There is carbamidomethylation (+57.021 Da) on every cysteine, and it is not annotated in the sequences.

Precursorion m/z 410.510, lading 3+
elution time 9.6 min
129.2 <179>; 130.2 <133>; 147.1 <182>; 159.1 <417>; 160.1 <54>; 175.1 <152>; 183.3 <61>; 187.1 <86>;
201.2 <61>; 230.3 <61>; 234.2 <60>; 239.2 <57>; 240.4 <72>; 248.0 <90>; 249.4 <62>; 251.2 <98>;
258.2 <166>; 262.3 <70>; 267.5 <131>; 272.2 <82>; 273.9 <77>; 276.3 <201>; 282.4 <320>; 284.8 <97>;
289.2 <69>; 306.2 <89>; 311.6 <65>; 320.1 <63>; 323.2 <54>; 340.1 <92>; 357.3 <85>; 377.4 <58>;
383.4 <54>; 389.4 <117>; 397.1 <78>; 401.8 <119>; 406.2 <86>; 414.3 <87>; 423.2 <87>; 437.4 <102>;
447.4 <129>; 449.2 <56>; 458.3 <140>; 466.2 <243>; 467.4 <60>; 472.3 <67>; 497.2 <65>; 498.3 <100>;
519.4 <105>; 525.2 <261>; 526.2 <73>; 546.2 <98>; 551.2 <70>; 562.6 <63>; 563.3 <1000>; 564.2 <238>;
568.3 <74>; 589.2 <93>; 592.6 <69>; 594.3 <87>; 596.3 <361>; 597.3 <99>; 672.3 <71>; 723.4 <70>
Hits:
- DSHGQAAPCMR | high, 99%
Molecular formula: C47H76N18O17S2
Theoretical neutral mass: 1228.5077 Da
Explained intensity: 41%
Protein match: Protein FAM117B (FAM117B, Q6P1L5)
Residues: 236-246
Protein's organism: Homo sapiens
Stretches of unproven order: D1-H3
Ion assignments: y(4) 563.3 | b(6) 596.3 | y(4) 2+ 282.4 | b(5) 525.2 | y(3) 466.2 | y(4) isotope 564.2 | y(1) 175.1 | b(10)-H2O 2+ 519.4 | b(6) isotope 597.3 | y(4)-NH3 546.2 | b(3) 340.1 | y(2) 306.2 | b(4) 397.1 | b(5) isotope 526.2 | y(3)-NH3 449.2

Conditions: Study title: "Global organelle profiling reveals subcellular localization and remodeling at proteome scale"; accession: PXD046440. Species in the dataset: Homo sapiens and Human coronavirus OC43. The sample was digested using trypsin. The spectra come from Orbitrap Fusion Lumos, and fragmentation was by HCD. Fragment masses are of low resolution, good to about 0.5 m/z.